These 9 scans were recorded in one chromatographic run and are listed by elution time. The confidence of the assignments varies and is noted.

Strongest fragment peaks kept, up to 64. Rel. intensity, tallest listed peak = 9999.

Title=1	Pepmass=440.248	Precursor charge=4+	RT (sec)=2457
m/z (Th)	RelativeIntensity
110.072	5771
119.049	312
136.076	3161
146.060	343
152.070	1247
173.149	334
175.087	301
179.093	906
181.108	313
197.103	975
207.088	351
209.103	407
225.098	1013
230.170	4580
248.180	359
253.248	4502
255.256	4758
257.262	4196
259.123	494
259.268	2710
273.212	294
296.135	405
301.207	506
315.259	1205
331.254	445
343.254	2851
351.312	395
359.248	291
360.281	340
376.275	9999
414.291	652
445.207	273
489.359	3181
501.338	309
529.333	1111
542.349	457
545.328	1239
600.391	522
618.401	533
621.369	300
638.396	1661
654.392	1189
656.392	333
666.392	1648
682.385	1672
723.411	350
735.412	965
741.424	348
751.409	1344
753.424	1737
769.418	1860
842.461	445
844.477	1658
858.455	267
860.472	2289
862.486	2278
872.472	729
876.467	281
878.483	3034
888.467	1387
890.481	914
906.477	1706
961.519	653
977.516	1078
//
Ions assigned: 376.275 [y1 +K(+229.16)], 489.359 [y2 +I], 618.401 [y3 +E], 343.254 [b1 +(+229.16)-L], 545.328 [b2 +W(+15.99)], 682.385 [b3 +H], 769.418 [b4 +S], 906.477 [b5 +H], 977.516 [b6 +A], 359.248 [y1-NH3], 600.391 [y3-H2O], 751.409 [b4-H2O], 888.467 [b5-H2O], 315.259 [a1], 654.392 [a3], 741.424 [a4], 878.483 [a5], 181.108 [HA-CO internal], 197.103 [HS-CO internal], 207.088 [HS-H2O internal], 209.103 [HA internal], 225.098 [HS internal], 296.135 [SHA internal], 110.072 [H immonium], 136.076 [Y immonium], 230.170 [tag ion]
Assignment: (+229.16)-LW(+15.99)HSHAYEIK(+229.16)
ID confidence: less likely, 35%
Next best: (+229.16)-LWHSH(+15.99)AYEIK(+229.16) [less likely, 20%]; (+229.16)-LWH(+15.99)SHAYEIK(+229.16) [less likely, 15%]
Positional isomers that this scan does not fully resolve.

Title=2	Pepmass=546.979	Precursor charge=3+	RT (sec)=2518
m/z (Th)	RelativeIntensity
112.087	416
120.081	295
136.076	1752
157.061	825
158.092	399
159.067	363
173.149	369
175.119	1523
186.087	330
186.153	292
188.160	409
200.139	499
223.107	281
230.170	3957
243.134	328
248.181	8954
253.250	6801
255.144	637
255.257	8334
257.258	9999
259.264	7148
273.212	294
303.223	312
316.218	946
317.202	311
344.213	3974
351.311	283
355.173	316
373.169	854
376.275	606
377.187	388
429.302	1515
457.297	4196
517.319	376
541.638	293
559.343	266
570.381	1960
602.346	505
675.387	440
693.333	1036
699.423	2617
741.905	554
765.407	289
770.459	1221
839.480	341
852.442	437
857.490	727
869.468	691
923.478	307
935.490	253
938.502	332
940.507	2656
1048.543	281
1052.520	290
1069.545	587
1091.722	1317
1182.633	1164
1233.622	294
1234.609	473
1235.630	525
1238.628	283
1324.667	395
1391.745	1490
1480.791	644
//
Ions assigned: 376.275 [y1 +K(+229.16)], 1069.545 [y7], 344.213 [b1 +(+229.16)-N], 457.297 [b2 +I], 570.381 [b3 +L], 699.423 [b4 +E], 770.459 [b5 +A], 857.490 [b6 +S], 839.480 [b6-H2O], 316.218 [a1], 429.302 [a2], 136.076 [Y immonium], 230.170 [tag ion]
Assignment: (+229.16)-NILEASYNT(+27.99)K(+229.16)
ID confidence: more likely than not, 80%

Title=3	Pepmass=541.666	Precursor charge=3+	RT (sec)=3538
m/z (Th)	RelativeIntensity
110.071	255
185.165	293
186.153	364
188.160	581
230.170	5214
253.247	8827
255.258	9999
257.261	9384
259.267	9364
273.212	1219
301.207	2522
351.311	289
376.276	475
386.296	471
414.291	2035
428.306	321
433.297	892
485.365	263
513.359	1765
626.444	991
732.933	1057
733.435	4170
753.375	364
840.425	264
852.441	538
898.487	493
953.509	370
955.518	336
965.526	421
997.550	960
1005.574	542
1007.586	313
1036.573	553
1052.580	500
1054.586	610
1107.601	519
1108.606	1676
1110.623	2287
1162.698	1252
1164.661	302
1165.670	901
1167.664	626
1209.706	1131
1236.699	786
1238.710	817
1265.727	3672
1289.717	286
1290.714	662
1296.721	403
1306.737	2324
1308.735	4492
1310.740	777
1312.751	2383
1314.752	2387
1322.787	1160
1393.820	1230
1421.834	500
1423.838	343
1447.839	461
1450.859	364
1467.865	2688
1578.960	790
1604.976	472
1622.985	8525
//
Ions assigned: 376.276 [y1 +K(+229.16)], 433.297 [y2 +G], 898.487 [y6], 997.550 [y7 +V], 1110.623 [y8 +I], 1209.706 [y9 +V], 1322.787 [y10 +I], 301.207 [b1 +(+229.16)-A], 414.291 [b2 +I], 513.359 [b3 +V], 626.444 [b4 +I], 273.212 [a1], 386.296 [a2], 485.365 [a3], 1622.985 [parent], 230.170 [tag ion]
Assignment: (+229.16)-AIVIVTVNEGK(+229.16) + a sodium ion in place of a proton (+21.982 Da) (site open)
ID confidence: about even, 40%

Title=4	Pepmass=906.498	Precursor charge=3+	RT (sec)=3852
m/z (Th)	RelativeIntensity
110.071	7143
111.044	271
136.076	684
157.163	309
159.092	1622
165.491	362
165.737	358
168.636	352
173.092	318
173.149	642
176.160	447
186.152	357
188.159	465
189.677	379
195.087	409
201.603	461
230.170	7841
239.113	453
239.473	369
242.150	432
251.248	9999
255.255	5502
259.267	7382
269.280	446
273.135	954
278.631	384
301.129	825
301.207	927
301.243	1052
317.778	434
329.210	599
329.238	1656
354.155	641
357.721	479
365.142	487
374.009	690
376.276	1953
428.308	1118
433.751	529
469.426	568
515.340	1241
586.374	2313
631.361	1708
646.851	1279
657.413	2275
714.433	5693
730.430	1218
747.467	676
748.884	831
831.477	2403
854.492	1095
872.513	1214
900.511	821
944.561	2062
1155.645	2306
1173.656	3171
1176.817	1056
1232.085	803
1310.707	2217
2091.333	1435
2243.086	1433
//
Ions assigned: 376.276 [y1 +K(+229.16)], 631.361 [y4 +D(-18.01)GT], 730.430 [y5 +V], 831.477 [y6 +T], 944.561 [y7 +L], 329.238 [b1 +(+229.16)-V], 428.308 [b2 +V], 515.340 [b3 +S], 586.374 [b4 +A], 657.413 [b5 +A], 714.433 [b6 +G], 900.511 [b7 +W], 1173.656 [b10 +TAT], 1310.707 [b11 +H], 1155.645 [b10-H2O], 646.851 [b11-H2O^2+], 301.243 [a1], 872.513 [a7], 173.092 [TA internal], 239.113 [TH internal], 242.150 [QL internal], 273.135 [HY-CO internal], 301.129 [HY internal], 110.071 [H immonium], 136.076 [Y immonium], 159.092 [W immonium], 230.170 [tag ion]
Assignment: (+229.16)-VVSAAGWTATHYATQLTVD(-18.01)GTK(+229.16)
ID confidence: about even, 45%
Next best: (+229.16)-VVSAAGWTATHYATQLTVDGT(-18.01)K(+229.16) [about even, 40%]
Positional isomers that this scan does not fully resolve.
Species: Pisum sativum

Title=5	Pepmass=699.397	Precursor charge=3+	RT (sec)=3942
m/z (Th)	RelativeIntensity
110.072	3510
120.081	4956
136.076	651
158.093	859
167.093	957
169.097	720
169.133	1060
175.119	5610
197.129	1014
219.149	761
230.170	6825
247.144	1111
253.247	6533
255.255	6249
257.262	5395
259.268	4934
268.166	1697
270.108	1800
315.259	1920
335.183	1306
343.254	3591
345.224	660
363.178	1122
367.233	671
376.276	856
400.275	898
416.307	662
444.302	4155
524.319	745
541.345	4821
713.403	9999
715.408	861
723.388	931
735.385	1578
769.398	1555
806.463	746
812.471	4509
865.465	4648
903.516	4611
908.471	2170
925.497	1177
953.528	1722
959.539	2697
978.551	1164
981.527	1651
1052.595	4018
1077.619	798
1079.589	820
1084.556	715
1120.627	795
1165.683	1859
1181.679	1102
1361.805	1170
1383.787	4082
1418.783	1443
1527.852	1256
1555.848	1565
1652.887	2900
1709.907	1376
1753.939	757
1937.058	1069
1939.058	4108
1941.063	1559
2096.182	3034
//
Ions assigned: 175.119 [y1 +R], 345.224 [y3 +AV], 806.463 [y8], 903.516 [y9 +P], 1361.805 [y13], 1753.939 [y17], 343.254 [b1 +(+229.16)-L], 444.302 [b2 +T], 735.385 [b5 +PGD(+21.98)], 981.527 [b7 +VF], 1418.783 [b12], 1555.848 [b13 +H], 1652.887 [b14 +P], 158.093 [y1-NH3], 524.319 [y5-NH3], 315.259 [a1], 416.307 [a2], 953.528 [a7], 1527.852 [a13], 2096.182 [parent], 268.166 [PVA internal], 363.178 [PAGH internal], 367.233 [PVAV internal], 110.072 [H immonium], 120.081 [F immonium], 230.170 [tag ion]
Assignment: (+229.16)-LTPGDVFVIPAGHPVAVR and a sodium ion in place of a proton (+21.982 Da), position not fixed by the fragments
ID confidence: highly likely, 90%

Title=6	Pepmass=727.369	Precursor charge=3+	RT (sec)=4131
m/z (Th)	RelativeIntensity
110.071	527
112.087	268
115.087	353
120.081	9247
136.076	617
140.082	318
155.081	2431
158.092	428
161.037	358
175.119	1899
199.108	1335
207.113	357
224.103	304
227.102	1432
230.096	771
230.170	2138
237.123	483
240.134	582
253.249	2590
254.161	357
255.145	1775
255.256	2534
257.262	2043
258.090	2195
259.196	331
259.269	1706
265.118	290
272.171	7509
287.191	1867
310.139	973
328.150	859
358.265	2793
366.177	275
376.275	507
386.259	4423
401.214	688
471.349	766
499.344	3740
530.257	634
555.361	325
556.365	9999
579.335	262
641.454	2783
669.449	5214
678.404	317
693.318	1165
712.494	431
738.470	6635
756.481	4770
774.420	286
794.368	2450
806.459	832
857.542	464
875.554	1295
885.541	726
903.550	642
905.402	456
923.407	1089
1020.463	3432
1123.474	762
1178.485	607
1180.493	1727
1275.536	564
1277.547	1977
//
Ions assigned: 175.119 [y1 +R], 272.171 [y2 +P], 401.214 [y3 +E], 530.257 [y4 +E], 693.318 [y5 +Y], 794.368 [y6 +T], 923.407 [y7 +E], 1020.463 [y8 +P], 1123.474 [y9 +C], 1180.493 [y10 +G], 1277.547 [y11 +P], 287.191 [b1 +[+229.1629]-G], 386.259 [b2 +V], 499.344 [b3 +L], 556.365 [b4 +G], 669.449 [b5 +L], 756.481 [b6 +S], 903.550 [b7 +F], 158.092 [y1-NH3], 254.161 [y2-H2O], 255.145 [y2-NH3], 905.402 [y7-H2O], 738.470 [b6-H2O], 885.541 [b7-H2O], 259.196 [a1], 358.265 [a2], 471.349 [a3], 641.454 [a5], 875.554 [a7], 155.081 [PG internal], 161.037 [GC internal], 199.108 [PE-CO internal], 227.102 [PE internal], 237.123 [TY-CO internal], 258.090 [PGC internal], 265.118 [TY internal], 310.139 [PET-H2O internal], 328.150 [PET internal], 112.087 [R-NH3 immonium], 120.081 [F immonium], 136.076 [Y immonium], 230.170 [tag ion]
Assignment: [+229.1629]-GVLGLSFPGCPETYEEPR
ID confidence: highly likely, 90%

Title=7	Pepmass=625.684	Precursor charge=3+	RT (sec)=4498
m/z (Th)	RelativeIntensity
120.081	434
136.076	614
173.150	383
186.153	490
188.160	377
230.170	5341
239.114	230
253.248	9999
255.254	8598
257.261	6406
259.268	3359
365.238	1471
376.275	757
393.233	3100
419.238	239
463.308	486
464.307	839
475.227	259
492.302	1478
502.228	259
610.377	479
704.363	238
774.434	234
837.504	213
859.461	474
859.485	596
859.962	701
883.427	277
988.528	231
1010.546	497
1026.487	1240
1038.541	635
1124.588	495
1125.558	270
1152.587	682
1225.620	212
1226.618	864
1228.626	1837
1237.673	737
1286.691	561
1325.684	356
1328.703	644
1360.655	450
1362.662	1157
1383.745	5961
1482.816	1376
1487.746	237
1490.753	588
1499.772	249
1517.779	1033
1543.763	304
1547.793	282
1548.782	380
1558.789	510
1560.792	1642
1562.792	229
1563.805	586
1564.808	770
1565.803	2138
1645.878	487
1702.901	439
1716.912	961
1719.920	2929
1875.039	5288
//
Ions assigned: 376.275 [y1 +K(+229.16)], 463.308 [y2 +S], 610.377 [y3 +F], 837.504 [y5 +NI], 988.528 [y6 +E(+21.98)], 1286.691 [y9 +ANL], 1383.745 [y10 +P], 1482.816 [y11 +V], 393.233 [b1 +(+229.16)-Y], 492.302 [b2 +V], 774.434 [b5 +PAN], 1038.541 [b7 +LE(+21.98)], 1152.587 [b8 +N], 1499.772 [b11 +IFS], 365.238 [a1], 464.307 [a2], 1010.546 [a7], 1124.588 [a8], 1875.039 [parent], 120.081 [F immonium], 136.076 [Y immonium], 230.170 [tag ion]
Assignment: (+229.16)-YVPANLENIFSK(+229.16) with a sodium ion in place of a proton (+21.982 Da) (unlocalised)
ID confidence: highly likely, 90%
Species: Pisum sativum

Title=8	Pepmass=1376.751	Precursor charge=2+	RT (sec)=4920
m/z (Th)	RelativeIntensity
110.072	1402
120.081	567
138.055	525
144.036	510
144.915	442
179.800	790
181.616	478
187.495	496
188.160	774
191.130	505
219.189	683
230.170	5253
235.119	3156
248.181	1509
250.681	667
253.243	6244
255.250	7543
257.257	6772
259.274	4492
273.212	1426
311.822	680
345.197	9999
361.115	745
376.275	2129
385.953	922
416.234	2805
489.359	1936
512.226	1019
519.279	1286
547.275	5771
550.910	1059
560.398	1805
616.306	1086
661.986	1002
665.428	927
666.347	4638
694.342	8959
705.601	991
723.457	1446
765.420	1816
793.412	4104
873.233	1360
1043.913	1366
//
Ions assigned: 376.275 [y1 +K(+229.16)], 489.359 [y2 +L], 560.398 [y3 +A], 723.457 [y4 +Y], 345.197 [b1 +(+229.16)-N(+0.98)], 416.234 [b2 +A], 547.275 [b3 +M], 694.342 [b4 +F], 793.412 [b5 +V], 519.279 [a3], 666.347 [a4], 765.420 [a5], 235.119 [PH internal], 512.226 [PHYN internal], 110.072 [H immonium], 120.081 [F immonium], 230.170 [tag ion]
Assignment: (+229.16)-N(+0.98)AMFVPHYNLNANSIIYALK(+229.16)
ID confidence: highly likely, 90%
Calculated mass: 2751.4824 Da | Explained intensity: 57% | Order not fixed by the main ion series: P6-I16

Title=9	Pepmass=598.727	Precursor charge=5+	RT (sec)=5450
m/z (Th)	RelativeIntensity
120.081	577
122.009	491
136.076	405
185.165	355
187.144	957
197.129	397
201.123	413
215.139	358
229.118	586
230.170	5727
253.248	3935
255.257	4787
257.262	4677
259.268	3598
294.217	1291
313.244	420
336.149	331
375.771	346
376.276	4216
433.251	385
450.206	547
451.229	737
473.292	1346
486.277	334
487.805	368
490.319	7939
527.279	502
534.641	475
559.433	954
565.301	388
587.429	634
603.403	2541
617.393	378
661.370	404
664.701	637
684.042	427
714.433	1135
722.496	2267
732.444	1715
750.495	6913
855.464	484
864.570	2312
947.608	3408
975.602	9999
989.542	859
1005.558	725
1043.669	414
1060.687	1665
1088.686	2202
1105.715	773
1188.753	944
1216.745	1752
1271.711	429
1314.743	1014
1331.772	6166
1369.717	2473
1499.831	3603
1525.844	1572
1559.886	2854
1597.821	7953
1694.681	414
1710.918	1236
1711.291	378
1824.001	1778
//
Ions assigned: 376.276 [y1 +K[+229.1629]], 490.319 [y2 +N], 603.403 [y3 +I], 732.444 [y4 +E], 587.429 [b1 +[+229.1629]-K[+229.1629]], 294.217 [b1^2+], 750.495 [b2 +Y], 975.602 [b4 +PQ], 1088.686 [b5 +L], 1216.745 [b6 +Q], 1369.717 [b7 +D[+37.9469]], 1597.821 [b9 +LD], 1710.918 [b10 +I], 1824.001 [b11 +L], 1005.558 [b13^2+ +VS], 473.292 [y2-NH3], 714.433 [y4-H2O], 559.433 [a1], 722.496 [a2], 947.608 [a4], 1060.687 [a5], 1188.753 [a6], 201.123 [LD-CO internal], 229.118 [LD internal], 136.076 [Y immonium], 230.170 [tag ion]
Assignment: (+229.16)-K(+229.16)YPQLQDLDILVSC(+45.99)VEINK(+229.16) plus a calcium ion in place of two protons (+37.947 Da), site not determined
ID confidence: about even, 40%

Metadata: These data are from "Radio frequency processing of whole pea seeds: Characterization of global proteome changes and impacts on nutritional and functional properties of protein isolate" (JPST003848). This one is from Lathyrus oleraceus subsp. oleraceus. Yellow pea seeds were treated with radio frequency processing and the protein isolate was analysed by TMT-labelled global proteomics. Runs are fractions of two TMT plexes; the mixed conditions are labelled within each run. Conditions of this sample: material: seed protein isolate. Enzyme used for proteolysis: trypsin. MS used: Q Exactive.